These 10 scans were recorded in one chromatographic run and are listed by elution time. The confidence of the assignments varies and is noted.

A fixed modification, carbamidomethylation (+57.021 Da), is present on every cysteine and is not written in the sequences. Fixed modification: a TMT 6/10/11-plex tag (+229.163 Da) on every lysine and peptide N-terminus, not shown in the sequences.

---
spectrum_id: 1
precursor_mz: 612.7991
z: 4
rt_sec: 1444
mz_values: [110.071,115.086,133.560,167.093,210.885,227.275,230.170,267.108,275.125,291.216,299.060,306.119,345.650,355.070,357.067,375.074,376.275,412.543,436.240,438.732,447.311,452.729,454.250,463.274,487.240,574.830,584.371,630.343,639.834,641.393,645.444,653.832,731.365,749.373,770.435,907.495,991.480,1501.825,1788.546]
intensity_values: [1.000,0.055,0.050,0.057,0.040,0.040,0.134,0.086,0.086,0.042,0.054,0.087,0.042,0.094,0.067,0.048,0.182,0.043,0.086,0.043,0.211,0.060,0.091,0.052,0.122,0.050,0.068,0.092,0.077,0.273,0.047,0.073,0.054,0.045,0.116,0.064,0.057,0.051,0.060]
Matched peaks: 376.275 -> y1 +K | 447.311 -> y2 +A | 584.371 -> y3 +H | 641.393 -> y4 +G | 770.435 -> y5 +E | 907.495 -> y6 +H | 454.250 -> y6²⁺ | 452.729 -> b6²⁺ | 630.343 -> b4-NH3 | 487.240 -> b7-H3PO4²⁺ | 653.832 -> b10-H3PO4²⁺ | 463.274 -> a3 | 267.108 -> int(HE) | 275.125 -> int(HH) | 110.071 -> immonium H | 230.170 -> whole tag
Candidates, best first: {"SSSRPCS[+79.9663]PVHHHEGHAK": 0.98}

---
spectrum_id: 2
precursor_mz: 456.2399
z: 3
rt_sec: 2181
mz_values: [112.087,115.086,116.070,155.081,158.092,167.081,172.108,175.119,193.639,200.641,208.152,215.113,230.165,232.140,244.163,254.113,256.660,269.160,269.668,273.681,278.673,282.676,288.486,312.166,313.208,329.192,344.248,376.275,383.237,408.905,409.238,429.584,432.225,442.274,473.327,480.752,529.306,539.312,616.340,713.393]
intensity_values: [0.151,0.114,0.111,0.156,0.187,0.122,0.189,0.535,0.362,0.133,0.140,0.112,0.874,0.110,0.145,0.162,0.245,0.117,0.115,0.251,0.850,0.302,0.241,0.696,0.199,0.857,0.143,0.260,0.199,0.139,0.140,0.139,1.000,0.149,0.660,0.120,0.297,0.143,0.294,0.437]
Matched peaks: 175.119 -> y1 +R | 232.140 -> y2 +G | 329.192 -> y3 +P | 442.274 -> y4 +L | 529.306 -> y5 +S | 616.340 -> y6 +S | 713.393 -> y7 +P | 193.639 -> b1²⁺ +R | 244.163 -> b2²⁺ +T | 158.092 -> y1-NH3 | 215.113 -> y2-NH3 | 312.166 -> y3-NH3 | 278.673 -> b3-H3PO4²⁺ | 155.081 -> int(PG) | 112.087 -> immonium R-NH3
Candidates, best first: {"RTS[+79.9663]PSSLPGR": 0.95}

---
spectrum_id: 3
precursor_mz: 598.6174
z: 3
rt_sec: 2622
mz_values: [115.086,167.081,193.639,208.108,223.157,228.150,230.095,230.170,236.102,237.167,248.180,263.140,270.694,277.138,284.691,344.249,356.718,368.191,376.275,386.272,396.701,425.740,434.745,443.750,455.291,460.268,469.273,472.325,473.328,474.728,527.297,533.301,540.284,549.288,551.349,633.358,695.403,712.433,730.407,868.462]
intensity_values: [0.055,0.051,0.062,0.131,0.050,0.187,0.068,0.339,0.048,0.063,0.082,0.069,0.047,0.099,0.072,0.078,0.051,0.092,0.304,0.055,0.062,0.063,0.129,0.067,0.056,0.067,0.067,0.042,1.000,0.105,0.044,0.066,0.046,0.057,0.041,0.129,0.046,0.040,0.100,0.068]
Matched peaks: 376.275 -> y1 +K | 473.328 -> y2 +P | 237.167 -> y2²⁺ | 633.358 -> y3 +C | 730.407 -> y4 +P | 386.272 -> b1 +R | 193.639 -> b1²⁺ | 277.138 -> b2²⁺ +S[+79.9663] | 455.291 -> b2-H3PO4 | 228.150 -> b2-H3PO4²⁺ | 284.691 -> b3-H3PO4²⁺ | 368.191 -> b4-H3PO4²⁺ | 396.701 -> b5-H3PO4²⁺ | 230.170 -> whole tag
Candidates, best first: {"RS[+79.9663]LS[+79.9663]GSSPCPK": 0.45, "RS[+79.9663]LSGSS[+79.9663]PCPK": 0.35, "RS[+79.9663]LSGS[+79.9663]SPCPK": 0.15}
The peaks do not settle the modification site.

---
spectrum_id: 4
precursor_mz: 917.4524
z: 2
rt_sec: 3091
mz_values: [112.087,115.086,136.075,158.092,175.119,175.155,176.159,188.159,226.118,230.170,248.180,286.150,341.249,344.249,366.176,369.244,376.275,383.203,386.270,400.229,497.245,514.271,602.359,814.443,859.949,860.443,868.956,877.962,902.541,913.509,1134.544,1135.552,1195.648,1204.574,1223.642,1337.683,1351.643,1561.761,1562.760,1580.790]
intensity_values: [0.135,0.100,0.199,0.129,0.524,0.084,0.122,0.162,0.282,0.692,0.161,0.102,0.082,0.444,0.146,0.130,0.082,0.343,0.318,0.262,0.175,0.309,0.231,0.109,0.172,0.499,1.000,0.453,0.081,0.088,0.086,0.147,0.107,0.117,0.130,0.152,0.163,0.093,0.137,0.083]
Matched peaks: 175.119 -> y1 +R | 400.229 -> y3 +PQ | 514.271 -> y4 +N | 1134.544 -> y10 | 386.270 -> b1 +R | 158.092 -> y1-NH3 | 286.150 -> y2-NH3 | 383.203 -> y3-NH3 | 497.245 -> y4-NH3 | 602.359 -> b3-H3PO4 | 112.087 -> immonium R-NH3 | 136.075 -> immonium Y | 230.170 -> whole tag
Candidates, best first: {"RFS[+79.9663]GTAVYENPQR": 0.90}

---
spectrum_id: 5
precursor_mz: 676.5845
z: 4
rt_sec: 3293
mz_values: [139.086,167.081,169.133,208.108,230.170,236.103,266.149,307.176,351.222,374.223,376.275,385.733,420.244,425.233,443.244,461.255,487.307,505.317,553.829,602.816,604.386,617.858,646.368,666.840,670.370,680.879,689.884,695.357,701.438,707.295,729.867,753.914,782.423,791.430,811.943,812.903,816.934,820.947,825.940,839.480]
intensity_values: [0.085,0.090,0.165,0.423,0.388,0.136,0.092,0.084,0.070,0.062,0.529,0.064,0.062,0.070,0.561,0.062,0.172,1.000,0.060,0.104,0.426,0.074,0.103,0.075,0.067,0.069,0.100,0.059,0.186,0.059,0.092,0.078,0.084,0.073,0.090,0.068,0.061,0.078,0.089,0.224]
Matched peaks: 376.275 -> y1 +K | 505.317 -> y2 +E | 604.386 -> y3 +V | 701.438 -> y4 +P | 351.222 -> y4²⁺ | 374.223 -> b2 +GS | 602.816 -> b9²⁺ | 666.840 -> b10²⁺ +Q | 695.357 -> b11²⁺ +G | 487.307 -> y2-H2O | 385.733 -> y5-H3PO4²⁺ | 443.244 -> b3-H3PO4 | 707.295 -> b5-H2O | 553.829 -> b9-H3PO4²⁺ | 617.858 -> b10-H3PO4²⁺ | 646.368 -> b11-H3PO4²⁺ | 689.884 -> b12-H3PO4²⁺ | 729.867 -> b12-H2O²⁺ | 753.914 -> b13-H3PO4²⁺ | 782.423 -> b14-H3PO4²⁺ | 825.940 -> b15-H3PO4²⁺ | 230.170 -> whole tag
Candidates, best first: {"GSS[+79.9663]PSIRPIQGSQGSSS[+79.9663]PVEK": 0.60, "GSSPS[+79.9663]IRPIQGSQGSSS[+79.9663]PVEK": 0.30, "GSS[+79.9663]PSIRPIQGSQGSS[+79.9663]SPVEK": 0.05}
The peaks do not settle the modification site.

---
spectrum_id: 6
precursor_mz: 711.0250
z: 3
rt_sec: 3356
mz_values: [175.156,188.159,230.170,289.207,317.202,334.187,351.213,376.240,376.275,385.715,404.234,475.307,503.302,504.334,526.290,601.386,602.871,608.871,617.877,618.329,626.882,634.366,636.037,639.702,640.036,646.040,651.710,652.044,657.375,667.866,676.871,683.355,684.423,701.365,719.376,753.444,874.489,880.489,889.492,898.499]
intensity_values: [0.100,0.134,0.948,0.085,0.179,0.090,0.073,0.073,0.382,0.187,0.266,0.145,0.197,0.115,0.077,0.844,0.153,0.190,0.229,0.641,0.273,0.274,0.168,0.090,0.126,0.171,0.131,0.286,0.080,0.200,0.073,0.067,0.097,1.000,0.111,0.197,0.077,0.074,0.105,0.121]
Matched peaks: 376.275 -> y1 +K | 504.334 -> y2 +Q | 601.386 -> y3 +P | 317.202 -> b1 +S | 404.234 -> b2 +S | 503.302 -> b3 +V | 618.329 -> b4 +D | 684.423 -> y4-H3PO4 | 617.877 -> y9-H3PO4²⁺ | 701.365 -> b5-H3PO4 | 526.290 -> b8-H3PO4²⁺ | 289.207 -> a1 | 376.240 -> a2 | 475.307 -> a3 | 351.213 -> int(PPR) | 230.170 -> whole tag
Candidates, best first: {"SSVDT[+79.9663]PPRLST[+79.9663]PQK": 0.80, "SSVDT[+79.9663]PPRLS[+79.9663]TPQK": 0.10, "SSVDTPPRLS[+79.9663]T[+79.9663]PQK": 0.05}
The peaks do not settle the modification site.

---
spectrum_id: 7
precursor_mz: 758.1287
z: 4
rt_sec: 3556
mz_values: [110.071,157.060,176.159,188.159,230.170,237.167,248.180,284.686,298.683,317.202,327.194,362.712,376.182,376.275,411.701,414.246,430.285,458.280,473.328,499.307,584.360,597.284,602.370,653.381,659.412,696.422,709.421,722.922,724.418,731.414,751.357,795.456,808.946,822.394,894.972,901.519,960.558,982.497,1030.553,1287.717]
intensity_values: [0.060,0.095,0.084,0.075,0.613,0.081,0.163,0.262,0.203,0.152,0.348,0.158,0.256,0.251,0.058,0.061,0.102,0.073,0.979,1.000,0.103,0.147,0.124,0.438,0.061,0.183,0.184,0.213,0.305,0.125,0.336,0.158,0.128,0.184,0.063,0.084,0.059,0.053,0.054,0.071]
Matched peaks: 376.275 -> y1 +K | 473.328 -> y2 +P | 237.167 -> y2²⁺ | 602.370 -> y3 +E | 731.414 -> y4 +E | 901.519 -> y6 +GL | 1030.553 -> y7 +E | 722.922 -> y9²⁺ +GK | 808.946 -> y11²⁺ +GD | 894.972 -> y13²⁺ +GD | 317.202 -> b1 +S | 430.285 -> b2 +L | 597.284 -> b3 +S[+79.9663] | 751.357 -> b5 +PG | 822.394 -> b6 +A | 584.360 -> y3-H2O | 499.307 -> b3-H3PO4 | 653.381 -> b5-H3PO4 | 724.418 -> b6-H3PO4 | 795.456 -> b7-H3PO4 | 230.170 -> whole tag
Candidates, best first: {"SLS[+79.9663]PGAASSSSGDGDGKEGLEEPK": 0.99}

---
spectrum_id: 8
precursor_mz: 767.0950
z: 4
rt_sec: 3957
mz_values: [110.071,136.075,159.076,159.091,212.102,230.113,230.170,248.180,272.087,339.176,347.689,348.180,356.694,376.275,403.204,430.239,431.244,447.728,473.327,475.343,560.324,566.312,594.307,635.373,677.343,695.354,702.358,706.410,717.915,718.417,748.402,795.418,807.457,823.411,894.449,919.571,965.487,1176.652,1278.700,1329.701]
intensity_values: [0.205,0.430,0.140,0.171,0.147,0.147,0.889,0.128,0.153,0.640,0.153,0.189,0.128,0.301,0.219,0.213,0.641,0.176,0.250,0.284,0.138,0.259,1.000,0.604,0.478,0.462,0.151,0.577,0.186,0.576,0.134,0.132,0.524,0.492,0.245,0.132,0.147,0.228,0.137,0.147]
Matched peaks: 475.343 -> y2 +KV | 635.373 -> y3 +C | 706.410 -> y4 +A | 807.457 -> y5 +T | 431.244 -> b3 +GGS | 594.307 -> b4 +Y | 695.354 -> b5 +T | 823.411 -> b6 +Q | 894.449 -> b7 +A | 965.487 -> b8 +A | 677.343 -> b5-H2O | 566.312 -> a4 | 795.418 -> a6 | 159.076 -> int(SA) | 212.102 -> int(TQ-H2O) | 230.113 -> int(TQ) | 136.075 -> immonium Y | 230.170 -> whole tag
Candidates, best first: {"GGSYTQAAS[+79.9663]SDSAQGSDVS[+79.9663]LTACKV": 0.10, "GGSYTQAAS[+79.9663]SDSAQGS[+79.9663]DVSLTACKV": 0.10, "GGSYTQAASSDSAQGS[+79.9663]DVS[+79.9663]LTACKV": 0.10, "GGSYTQAASS[+79.9663]DSAQGSDVS[+79.9663]LTACKV": 0.10}
The peaks do not settle the modification site.

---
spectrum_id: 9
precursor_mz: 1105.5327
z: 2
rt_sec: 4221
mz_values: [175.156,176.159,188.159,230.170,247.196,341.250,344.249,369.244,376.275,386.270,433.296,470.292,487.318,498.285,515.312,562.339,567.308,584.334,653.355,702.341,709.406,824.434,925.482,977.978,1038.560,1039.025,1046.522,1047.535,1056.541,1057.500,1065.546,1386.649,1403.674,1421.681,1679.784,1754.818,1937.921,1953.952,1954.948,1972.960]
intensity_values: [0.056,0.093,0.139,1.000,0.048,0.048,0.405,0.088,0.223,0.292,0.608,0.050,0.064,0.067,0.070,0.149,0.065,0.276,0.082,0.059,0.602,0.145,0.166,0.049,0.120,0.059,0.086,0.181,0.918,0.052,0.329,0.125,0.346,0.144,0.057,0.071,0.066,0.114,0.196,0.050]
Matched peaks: 376.275 -> y1 +K | 433.296 -> y2 +G | 562.339 -> y3 +E | 709.406 -> y4 +F | 824.434 -> y5 +D | 925.482 -> y6 +T | 1038.560 -> y7 +L | 386.270 -> b1 +R | 515.312 -> b2 +E | 498.285 -> b2-NH3 | 584.334 -> b3-H3PO4 | 1403.674 -> b11-H3PO4 | 702.341 -> b11-H3PO4²⁺ | 1679.784 -> b13-H3PO4 | 487.318 -> a2 | 1056.541 -> precursor-H3PO4²⁺ | 230.170 -> whole tag
Candidates, best first: {"RES[+79.9663]CGSSVLTDFEGK": 0.50, "RESCGS[+79.9663]SVLTDFEGK": 0.25, "RESCGSS[+79.9663]VLTDFEGK": 0.25}
The peaks do not settle the modification site.

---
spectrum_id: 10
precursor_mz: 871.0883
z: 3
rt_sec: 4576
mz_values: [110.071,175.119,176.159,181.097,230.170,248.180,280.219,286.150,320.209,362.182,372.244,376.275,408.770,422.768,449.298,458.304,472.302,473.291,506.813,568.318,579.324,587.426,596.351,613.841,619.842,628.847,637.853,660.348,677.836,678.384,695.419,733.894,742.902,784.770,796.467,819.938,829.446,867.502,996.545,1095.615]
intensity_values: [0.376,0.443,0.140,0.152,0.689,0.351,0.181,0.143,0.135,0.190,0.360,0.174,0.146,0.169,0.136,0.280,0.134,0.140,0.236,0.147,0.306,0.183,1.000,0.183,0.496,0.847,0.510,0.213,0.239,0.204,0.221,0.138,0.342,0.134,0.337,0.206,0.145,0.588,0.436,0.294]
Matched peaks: 175.119 -> y1 +R | 660.348 -> y5 | 587.426 -> b1 +K | 286.150 -> y2-NH3 | 596.351 -> y5-CH4SO | 695.419 -> y6-CH4SO | 372.244 -> b3-H3PO4²⁺ | 422.768 -> b4-H3PO4²⁺ | 472.302 -> b5-H3PO4²⁺ | 637.853 -> b8-H3PO4²⁺ | 677.836 -> b8-H2O²⁺ | 230.170 -> whole tag
Candidates, best first: {"KSS[+79.9663]TVSEDVEAT[+79.9663]VPM[+15.9949]LQR": 0.40, "KSS[+79.9663]TVS[+79.9663]EDVEATVPM[+15.9949]LQR": 0.25, "KS[+79.9663]STVSEDVEAT[+79.9663]VPM[+15.9949]LQR": 0.10, "KS[+79.9663]STVS[+79.9663]EDVEATVPM[+15.9949]LQR": 0.05}
The peaks do not settle the modification site.

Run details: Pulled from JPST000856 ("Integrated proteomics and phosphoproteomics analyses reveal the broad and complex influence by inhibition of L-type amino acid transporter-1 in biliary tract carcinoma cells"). Species sampled: Homo sapiens. Sample details: strain: KKU-213; material: biliary tract cancer cells; extract: IMAC phosphopeptide enrichment. The peptides come from proteins digested with trypsin. Data acquired on Q Exactive.